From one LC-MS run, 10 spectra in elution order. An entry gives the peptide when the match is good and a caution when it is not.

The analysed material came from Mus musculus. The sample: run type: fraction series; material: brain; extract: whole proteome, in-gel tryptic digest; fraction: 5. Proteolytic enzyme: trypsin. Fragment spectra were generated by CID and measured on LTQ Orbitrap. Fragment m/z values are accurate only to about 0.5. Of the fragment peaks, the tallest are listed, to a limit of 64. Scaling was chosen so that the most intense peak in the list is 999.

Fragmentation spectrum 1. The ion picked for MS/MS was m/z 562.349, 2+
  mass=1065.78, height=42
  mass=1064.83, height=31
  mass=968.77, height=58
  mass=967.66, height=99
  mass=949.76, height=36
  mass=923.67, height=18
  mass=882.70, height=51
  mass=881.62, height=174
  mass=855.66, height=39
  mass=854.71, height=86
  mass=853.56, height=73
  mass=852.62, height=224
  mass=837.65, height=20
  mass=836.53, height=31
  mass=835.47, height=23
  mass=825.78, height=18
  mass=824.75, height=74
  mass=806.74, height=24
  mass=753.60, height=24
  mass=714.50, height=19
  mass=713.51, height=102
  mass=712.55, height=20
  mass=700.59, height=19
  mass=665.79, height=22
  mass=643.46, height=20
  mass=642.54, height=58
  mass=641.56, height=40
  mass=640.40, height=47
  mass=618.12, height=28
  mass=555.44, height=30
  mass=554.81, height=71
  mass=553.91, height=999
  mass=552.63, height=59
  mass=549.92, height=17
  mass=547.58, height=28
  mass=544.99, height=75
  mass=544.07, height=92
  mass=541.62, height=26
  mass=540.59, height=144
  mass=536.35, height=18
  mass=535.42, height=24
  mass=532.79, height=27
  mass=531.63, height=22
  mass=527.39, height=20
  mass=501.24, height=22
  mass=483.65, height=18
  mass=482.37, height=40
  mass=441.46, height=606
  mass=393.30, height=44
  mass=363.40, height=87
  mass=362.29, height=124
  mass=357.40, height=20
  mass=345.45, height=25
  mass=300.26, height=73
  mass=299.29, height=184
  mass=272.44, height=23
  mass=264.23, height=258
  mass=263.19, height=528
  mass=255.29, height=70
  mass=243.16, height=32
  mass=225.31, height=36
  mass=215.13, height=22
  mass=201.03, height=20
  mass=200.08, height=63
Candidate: RLTISAPLPR, 99%
Modifications: none
Chemical formula: C50H90N16O13
Theoretical neutral mass: 1122.6873 Da
Bonds covered: 6 of 9
From protein: Dynamin-3 (Dnm3, Q8BZ98)
What each peak is: 255.29 -> y2-NH3; 272.44 -> y2; 482.37 -> y4; 535.42 -> y5-H2O; 640.40 -> y6; 642.54 -> b6; 643.46 -> b6 M+1; 753.60 -> y7; 835.47 -> b8-NH3; 836.53 -> y8-H2O; 852.62 -> b8; 853.56 -> b8 M+1; 854.71 -> y8; 855.66 -> y8 M+1; 967.66 -> y9; 968.77 -> y9 M+1

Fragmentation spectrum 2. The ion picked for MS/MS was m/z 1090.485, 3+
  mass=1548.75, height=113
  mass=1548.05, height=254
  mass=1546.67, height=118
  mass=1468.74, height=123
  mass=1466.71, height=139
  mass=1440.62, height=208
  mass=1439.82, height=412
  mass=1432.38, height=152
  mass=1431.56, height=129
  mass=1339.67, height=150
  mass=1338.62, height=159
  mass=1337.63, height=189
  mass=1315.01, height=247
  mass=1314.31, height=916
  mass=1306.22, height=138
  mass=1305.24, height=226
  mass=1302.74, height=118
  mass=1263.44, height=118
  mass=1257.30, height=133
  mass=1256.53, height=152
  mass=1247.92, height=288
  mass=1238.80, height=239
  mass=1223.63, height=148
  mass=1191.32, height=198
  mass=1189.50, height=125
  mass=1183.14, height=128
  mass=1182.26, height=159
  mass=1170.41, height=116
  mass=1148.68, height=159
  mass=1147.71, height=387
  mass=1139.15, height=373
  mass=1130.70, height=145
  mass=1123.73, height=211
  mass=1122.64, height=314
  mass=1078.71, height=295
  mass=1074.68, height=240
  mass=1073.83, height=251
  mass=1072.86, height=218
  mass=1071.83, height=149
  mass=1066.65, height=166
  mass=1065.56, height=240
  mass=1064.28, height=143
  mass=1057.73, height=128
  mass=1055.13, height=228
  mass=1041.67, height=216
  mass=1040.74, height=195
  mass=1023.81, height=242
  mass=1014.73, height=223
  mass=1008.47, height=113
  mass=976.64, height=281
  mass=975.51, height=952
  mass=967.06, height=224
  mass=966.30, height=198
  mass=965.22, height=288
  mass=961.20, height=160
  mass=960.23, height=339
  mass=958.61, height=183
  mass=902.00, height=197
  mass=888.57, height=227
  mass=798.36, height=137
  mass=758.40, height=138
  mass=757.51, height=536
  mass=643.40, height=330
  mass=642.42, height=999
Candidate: AGVYPEKDQAENEDGAQENTFSMDPQLER isolated at M+1, 85%
Modifications: none
Chemical formula: C136H206N38O54S
Theoretical neutral mass: 3267.4262 Da
Bonds covered: 12 of 28
From protein: Dynamin-2 (Dnm2, P39054)
What each peak is: 642.42 -> y5; 643.40 -> y5 M+1; 757.51 -> y6; 758.40 -> y6 M+1; 888.57 -> y7; 902.00 -> b17^2; 960.23 -> y25^3; 975.51 -> y8; 976.64 -> y8 M+1; 1014.73 -> b19-H2O^2 or y26^3; 1023.81 -> b19^2; 1122.64 -> y9; 1123.73 -> y9 M+1; 1147.71 -> b21^2; 1182.26 -> b22-H2O^2; 1191.32 -> b22^2; 1223.63 -> y10; 1256.53 -> b23^2; 1302.74 -> b12; 1305.24 -> b24-H2O^2; 1314.31 -> b24^2; 1337.63 -> y11; 1338.62 -> y11 M+1; 1439.82 -> y25^2; 1466.71 -> y12; 1546.67 -> b14; 1548.05 -> b28^2

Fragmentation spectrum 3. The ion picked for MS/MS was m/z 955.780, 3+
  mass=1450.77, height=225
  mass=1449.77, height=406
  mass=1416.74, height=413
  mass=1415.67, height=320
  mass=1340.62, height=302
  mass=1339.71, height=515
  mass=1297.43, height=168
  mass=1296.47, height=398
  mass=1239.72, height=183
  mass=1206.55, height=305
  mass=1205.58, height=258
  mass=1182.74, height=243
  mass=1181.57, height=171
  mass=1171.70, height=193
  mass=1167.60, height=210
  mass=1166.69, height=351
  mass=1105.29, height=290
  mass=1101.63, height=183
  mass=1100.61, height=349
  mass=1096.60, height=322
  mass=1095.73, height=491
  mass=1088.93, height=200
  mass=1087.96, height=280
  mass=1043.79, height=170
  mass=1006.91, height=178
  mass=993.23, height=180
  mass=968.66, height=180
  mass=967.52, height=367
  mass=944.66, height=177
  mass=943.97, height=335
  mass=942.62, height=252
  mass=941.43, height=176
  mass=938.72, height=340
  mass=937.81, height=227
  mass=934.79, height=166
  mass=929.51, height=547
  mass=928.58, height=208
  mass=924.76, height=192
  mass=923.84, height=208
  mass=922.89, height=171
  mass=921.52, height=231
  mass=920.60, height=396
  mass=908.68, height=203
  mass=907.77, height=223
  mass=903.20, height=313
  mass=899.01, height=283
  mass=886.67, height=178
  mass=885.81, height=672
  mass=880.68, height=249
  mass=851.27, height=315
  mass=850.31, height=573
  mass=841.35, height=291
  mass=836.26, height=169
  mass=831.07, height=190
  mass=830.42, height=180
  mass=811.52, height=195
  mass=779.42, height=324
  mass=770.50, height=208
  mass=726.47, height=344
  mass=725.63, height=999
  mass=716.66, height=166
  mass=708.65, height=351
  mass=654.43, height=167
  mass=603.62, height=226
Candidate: C(cam)ILTWHHQ(deam)EPLPWAQSTGNQMSSR, 75%; else C(cam)ILTWHHQEPLPWAQSTGNQMSSR isolated at M+1, 5%
The 1 Da shift has two readings: isotope or deamidation.
From protein: Gephyrin (Gphn, Q8BUV3)
What each peak is (first sequence): 725.63 -> y13^2; 779.42 -> y7; 811.52 -> b6; 830.42 -> y15^2; 850.31 -> b13^2; 967.52 -> y9; 968.66 -> y9 M+1; 1095.73 -> y10; 1166.69 -> y11; 1167.60 -> y11 M+1; 1206.55 -> b9; 1296.47 -> y22^2; 1416.74 -> b11; 1449.77 -> y13; 1450.77 -> y13 M+1

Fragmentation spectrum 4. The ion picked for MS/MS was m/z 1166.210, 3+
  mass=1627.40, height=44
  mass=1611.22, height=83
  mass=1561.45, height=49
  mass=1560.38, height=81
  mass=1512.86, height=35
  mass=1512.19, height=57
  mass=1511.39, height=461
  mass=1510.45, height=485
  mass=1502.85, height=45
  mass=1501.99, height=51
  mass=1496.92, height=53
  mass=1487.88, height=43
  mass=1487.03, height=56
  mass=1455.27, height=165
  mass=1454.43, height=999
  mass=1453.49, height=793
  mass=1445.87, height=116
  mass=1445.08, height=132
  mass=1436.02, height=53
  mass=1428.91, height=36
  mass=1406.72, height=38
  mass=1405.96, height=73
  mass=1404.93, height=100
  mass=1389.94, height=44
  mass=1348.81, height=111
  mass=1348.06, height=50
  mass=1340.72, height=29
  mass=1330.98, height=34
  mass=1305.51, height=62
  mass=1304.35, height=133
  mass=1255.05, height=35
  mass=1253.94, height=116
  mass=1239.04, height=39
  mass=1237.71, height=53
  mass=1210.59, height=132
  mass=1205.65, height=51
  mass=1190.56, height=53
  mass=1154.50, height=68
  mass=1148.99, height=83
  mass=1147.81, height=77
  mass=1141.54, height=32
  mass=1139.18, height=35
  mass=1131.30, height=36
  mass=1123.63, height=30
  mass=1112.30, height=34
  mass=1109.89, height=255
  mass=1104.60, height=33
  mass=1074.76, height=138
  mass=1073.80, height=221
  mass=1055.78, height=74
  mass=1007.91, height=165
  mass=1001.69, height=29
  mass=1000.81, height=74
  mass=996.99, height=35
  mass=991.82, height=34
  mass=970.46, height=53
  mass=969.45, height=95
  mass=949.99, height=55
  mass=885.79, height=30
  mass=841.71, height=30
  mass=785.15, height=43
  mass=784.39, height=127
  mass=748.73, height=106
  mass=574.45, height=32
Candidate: FETVNPNSTSSWFTESDAPQTSVTHVTQ(deam)LER, 50%; else FETVNPNSTSSWFTESDAPQ(deam)TSVTHVTQLER, 40%
These differ only in where the modification sits.
From protein: Mitogen-activated protein kinase kinase kinase kinase 3 (Map4k3, Q99JP0)
What each peak is (first sequence): 784.39 -> b7-H2O or y14^2; 949.99 -> y17^2; 969.45 -> y26^3; 1007.91 -> y27^3; 1073.80 -> y19^2; 1210.59 -> y21^2; 1253.94 -> y22^2; 1348.06 -> y24^2; 1404.93 -> y25^2; 1445.08 -> y26-H2O^2 or y26-NH3^2; 1453.49 -> y26^2; 1496.92 -> y13; 1510.45 -> y27^2; 1560.38 -> y28^2; 1611.22 -> y29^2

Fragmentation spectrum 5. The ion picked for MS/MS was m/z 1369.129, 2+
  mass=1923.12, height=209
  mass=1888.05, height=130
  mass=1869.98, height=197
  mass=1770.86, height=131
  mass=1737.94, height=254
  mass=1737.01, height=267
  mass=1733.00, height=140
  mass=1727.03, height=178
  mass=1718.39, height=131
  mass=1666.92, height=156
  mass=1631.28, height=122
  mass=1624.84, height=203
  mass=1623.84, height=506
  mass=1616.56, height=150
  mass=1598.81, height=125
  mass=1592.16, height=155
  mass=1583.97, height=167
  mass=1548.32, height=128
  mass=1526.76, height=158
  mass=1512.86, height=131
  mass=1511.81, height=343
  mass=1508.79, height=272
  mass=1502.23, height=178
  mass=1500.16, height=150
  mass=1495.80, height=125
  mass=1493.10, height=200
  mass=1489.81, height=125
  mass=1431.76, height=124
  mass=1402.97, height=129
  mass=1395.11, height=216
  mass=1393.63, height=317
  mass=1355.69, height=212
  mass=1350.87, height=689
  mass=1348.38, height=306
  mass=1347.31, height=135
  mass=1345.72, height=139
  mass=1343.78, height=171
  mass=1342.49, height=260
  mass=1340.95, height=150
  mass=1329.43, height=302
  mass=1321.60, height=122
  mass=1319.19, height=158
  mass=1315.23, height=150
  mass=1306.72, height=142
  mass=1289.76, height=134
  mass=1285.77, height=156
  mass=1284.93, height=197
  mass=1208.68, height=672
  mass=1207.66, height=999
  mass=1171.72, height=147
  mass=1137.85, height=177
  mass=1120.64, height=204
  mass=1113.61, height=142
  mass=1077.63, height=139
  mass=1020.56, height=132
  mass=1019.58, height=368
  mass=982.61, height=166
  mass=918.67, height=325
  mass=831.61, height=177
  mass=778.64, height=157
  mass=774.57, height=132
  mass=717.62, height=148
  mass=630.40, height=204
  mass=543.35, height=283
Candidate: DSFLYSTWLDDSVSTTSGGSSPGLTR isolated at M+1, 99%
Modifications: none
Chemical formula: C118H178N30O45
Theoretical neutral mass: 2735.2562 Da
Bonds covered: 15 of 25
From protein: Rap1 GTPase-activating protein 1 (Rap1gap, A2ALS5)
What each peak is: 543.35 -> y5; 630.40 -> y6; 774.57 -> y8; 831.61 -> y9; 918.67 -> y10; 1019.58 -> y11; 1020.56 -> y11 M+1; 1113.61 -> b9; 1120.64 -> y12; 1137.85 -> y22^2; 1207.66 -> y13; 1208.68 -> y13 M+1; 1306.72 -> y14; 1343.78 -> b11; 1393.63 -> y15; 1508.79 -> y16; 1511.81 -> b13-H2O; 1512.86 -> b13-H2O M+1; 1598.81 -> b14-H2O; 1623.84 -> y17; 1624.84 -> y17 M+1; 1737.01 -> y18; 1737.94 -> y18 M+1; 1923.12 -> y19

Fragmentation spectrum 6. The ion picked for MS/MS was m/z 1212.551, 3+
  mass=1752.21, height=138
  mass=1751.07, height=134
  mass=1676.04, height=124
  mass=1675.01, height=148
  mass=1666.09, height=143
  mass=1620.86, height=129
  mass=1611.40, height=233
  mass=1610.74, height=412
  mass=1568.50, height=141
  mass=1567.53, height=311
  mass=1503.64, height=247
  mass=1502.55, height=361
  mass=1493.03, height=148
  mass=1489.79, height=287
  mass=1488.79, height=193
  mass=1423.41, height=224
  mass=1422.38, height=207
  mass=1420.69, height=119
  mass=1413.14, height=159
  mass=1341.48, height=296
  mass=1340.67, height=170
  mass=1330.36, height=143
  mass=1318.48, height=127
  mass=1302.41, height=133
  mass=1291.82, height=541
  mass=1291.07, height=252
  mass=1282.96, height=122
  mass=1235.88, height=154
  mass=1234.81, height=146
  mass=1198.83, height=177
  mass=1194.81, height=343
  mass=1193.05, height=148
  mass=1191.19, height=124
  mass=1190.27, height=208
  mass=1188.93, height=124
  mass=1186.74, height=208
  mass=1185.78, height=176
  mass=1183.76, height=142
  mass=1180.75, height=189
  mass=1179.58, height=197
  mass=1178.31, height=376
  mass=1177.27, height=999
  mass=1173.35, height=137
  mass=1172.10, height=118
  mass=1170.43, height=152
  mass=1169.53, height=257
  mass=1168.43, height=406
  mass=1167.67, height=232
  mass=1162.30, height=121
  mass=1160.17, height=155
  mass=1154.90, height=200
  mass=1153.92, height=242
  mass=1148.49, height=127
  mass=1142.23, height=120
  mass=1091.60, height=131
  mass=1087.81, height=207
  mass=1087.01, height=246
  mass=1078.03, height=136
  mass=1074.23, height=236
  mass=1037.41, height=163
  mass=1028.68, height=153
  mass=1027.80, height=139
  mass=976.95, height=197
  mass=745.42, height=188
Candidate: ASQESEC(cam)YVIDAEVLTHDVPYHDYFYTIN(deam)R, 80%; else ASQESEC(cam)YVIDAEVLTHDVPYHDYFYTINR isolated at M+1, 5%
The 1 Da shift has two readings: isotope or deamidation.
From protein: Protein Aster-B (Gramd1b, Q80TI0)
What each peak is (first sequence): 745.42 -> y11^2; 1037.41 -> b9-NH3; 1074.23 -> b19^2 or y26^3; 1142.23 -> y18^2; 1160.17 -> y28^3; 1167.67 -> b10; 1177.27 -> y19^2; 1291.82 -> y21^2; 1330.36 -> b23^2; 1341.48 -> y22^2; 1489.79 -> y11; 1502.55 -> y24^2; 1567.53 -> y25^2; 1610.74 -> y26^2

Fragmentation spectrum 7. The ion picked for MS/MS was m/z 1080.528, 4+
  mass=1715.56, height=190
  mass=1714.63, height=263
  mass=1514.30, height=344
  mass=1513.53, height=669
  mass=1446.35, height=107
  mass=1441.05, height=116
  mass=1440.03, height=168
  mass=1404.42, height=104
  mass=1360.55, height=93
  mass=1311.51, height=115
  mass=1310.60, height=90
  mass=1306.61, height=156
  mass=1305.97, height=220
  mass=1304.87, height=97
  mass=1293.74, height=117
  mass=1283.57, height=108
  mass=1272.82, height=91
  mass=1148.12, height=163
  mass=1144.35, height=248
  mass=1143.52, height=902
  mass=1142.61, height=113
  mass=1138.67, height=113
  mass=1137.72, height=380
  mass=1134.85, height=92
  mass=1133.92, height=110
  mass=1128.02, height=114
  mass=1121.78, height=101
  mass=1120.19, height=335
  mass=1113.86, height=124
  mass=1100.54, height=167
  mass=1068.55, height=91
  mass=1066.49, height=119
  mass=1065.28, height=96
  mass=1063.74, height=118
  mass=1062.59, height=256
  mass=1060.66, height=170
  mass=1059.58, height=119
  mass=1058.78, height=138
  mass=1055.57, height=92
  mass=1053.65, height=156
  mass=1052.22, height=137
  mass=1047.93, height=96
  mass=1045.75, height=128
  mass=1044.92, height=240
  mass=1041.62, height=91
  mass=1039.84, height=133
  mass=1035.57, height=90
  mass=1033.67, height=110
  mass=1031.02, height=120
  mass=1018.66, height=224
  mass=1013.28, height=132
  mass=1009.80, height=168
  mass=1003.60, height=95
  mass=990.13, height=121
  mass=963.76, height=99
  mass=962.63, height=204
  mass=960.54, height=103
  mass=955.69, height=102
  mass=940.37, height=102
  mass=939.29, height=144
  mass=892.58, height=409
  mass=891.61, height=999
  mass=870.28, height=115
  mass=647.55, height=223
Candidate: FDSTHPEGYLFGENSDLNFLGN(deam)RPVAFPYAAPPPQEPVK, 25%; else FDSTHPEGYLFGENSDLNFLGNRPVAFPYAAPPPQEPVK isolated at M+1, 20%; else FDSTHPEGYLFGEN(deam)SDLNFLGNRPVAFPYAAPPPQEPVK, 10%; else FDSTHPEGYLFGENSDLN(deam)FLGNRPVAFPYAAPPPQEPVK, 10%
What each peak is (first sequence): 891.61 -> y8; 892.58 -> y8 M+1; 955.69 -> b17^2; 962.63 -> y9; 963.76 -> y9 M+1; 990.13 -> y18^2 or y27^3; 1018.66 -> y19^2; 1033.67 -> y10; 1120.19 -> b30^3; 1142.61 -> b20^2; 1143.52 -> b31^3; 1293.74 -> y12; 1306.61 -> b23^2; 1440.03 -> b26^2; 1513.53 -> y28^2

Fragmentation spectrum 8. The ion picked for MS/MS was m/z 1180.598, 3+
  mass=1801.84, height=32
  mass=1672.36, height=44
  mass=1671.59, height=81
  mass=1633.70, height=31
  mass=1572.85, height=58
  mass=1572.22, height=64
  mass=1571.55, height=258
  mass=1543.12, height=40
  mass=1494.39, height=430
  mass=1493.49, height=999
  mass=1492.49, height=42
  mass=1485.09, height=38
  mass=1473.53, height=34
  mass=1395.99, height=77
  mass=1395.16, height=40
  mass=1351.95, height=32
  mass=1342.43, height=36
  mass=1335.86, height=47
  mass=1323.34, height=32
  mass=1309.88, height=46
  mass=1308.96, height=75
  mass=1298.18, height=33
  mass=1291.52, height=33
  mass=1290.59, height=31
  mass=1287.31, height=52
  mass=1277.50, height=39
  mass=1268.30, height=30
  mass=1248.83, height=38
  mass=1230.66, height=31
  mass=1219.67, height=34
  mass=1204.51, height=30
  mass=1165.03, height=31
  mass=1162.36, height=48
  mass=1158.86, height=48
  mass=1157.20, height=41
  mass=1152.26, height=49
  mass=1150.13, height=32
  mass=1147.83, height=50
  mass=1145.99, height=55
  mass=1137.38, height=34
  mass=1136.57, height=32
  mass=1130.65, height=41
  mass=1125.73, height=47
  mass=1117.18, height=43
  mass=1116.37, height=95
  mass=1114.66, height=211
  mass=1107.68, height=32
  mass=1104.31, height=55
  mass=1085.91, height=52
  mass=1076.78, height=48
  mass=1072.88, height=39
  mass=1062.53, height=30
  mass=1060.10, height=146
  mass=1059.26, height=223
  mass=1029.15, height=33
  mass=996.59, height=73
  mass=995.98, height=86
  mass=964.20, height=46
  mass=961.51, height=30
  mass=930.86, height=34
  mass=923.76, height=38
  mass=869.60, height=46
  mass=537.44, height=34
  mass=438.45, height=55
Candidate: VVSIGVPVSELLDDPC(cam)GPAGSLTSVEFC(pam)GGTHLR, 35%
What each peak is: 869.60 -> b17^2; 961.51 -> y8; 995.98 -> y28^3; 1059.26 -> y20^2; 1062.53 -> b11-H2O; 1114.66 -> y32^3; 1116.37 -> y21^2; 1230.66 -> y23^2; 1287.31 -> y24^2; 1395.16 -> y26^2; 1493.49 -> y28^2; 1571.55 -> y30^2; 1671.59 -> y32^2

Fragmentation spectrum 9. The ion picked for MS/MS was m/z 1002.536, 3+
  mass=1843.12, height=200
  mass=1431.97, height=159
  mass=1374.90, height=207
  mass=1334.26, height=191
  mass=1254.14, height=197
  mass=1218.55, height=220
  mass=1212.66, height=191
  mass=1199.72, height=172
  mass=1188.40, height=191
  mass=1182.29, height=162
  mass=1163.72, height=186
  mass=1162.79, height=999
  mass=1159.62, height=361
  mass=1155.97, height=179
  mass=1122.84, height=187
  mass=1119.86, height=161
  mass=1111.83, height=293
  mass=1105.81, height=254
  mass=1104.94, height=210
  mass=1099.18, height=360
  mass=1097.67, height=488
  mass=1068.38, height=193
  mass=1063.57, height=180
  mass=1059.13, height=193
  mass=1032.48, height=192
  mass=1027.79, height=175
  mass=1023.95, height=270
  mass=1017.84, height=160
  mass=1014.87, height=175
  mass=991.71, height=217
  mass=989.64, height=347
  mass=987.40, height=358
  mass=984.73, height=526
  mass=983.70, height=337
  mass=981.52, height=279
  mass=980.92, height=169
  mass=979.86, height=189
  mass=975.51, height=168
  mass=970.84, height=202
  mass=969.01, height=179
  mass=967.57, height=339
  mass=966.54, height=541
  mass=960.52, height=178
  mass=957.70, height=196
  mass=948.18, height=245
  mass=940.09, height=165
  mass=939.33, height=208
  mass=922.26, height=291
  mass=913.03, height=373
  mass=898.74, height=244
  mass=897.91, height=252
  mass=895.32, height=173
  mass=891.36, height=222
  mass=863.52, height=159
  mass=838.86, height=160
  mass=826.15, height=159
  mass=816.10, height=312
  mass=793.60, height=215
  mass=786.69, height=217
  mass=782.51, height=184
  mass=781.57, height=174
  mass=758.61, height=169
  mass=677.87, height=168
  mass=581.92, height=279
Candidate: NAQVALTIWDVYGPGSAVPVGGTTVSLFGK isolated at M+1, 60%
What each peak is: 581.92 -> y12^2; 793.60 -> b15^2 or b8-H2O; 816.10 -> y18^2; 863.52 -> b17-H2O^2; 897.91 -> y19^2; 913.03 -> b18-H2O^2; 922.26 -> b18^2; 966.54 -> y10; 967.57 -> y10 M+1; 970.84 -> b19^2; 1097.67 -> y22^2; 1162.79 -> y12; 1163.72 -> y12 M+1; 1374.90 -> b12; 1843.12 -> b18

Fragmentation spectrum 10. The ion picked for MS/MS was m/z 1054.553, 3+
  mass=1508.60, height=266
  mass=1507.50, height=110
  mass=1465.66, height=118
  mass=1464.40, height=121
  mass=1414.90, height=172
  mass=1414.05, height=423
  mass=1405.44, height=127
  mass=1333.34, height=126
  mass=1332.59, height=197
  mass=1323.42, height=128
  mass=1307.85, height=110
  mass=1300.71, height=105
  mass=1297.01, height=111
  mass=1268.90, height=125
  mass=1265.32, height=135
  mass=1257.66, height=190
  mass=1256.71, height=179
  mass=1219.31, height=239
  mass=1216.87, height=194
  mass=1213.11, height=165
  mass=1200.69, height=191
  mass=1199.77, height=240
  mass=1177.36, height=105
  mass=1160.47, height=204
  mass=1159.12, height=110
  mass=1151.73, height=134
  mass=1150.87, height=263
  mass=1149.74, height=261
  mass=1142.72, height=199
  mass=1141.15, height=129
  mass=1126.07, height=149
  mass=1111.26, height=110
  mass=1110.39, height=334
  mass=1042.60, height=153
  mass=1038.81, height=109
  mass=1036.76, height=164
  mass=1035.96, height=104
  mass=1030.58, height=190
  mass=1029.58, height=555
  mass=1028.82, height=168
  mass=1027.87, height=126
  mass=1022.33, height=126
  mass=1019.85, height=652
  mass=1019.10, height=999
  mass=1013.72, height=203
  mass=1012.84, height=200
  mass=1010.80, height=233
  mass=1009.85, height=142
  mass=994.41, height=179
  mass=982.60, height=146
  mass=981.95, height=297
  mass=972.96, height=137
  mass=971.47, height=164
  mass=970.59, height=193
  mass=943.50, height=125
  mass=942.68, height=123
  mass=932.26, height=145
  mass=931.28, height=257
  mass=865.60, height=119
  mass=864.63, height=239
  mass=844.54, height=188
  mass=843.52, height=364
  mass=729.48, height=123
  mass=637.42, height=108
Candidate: KVPEPEAIPPN(deam)ILSYLVTGISVNC(cam)AYTSK, 70%
What each peak is: 729.48 -> y6; 843.52 -> y7; 844.54 -> y7 M+1; 864.63 -> b8; 865.60 -> b8 M+1; 942.68 -> y8; 1010.80 -> b19^2; 1029.58 -> y9; 1030.58 -> y9 M+1; 1142.72 -> y10; 1149.74 -> y21^2; 1160.47 -> b22^2; 1199.77 -> y11; 1200.69 -> y11 M+1; 1300.71 -> y12; 1414.05 -> b26^2; 1508.60 -> b28^2 or y28-H2O^2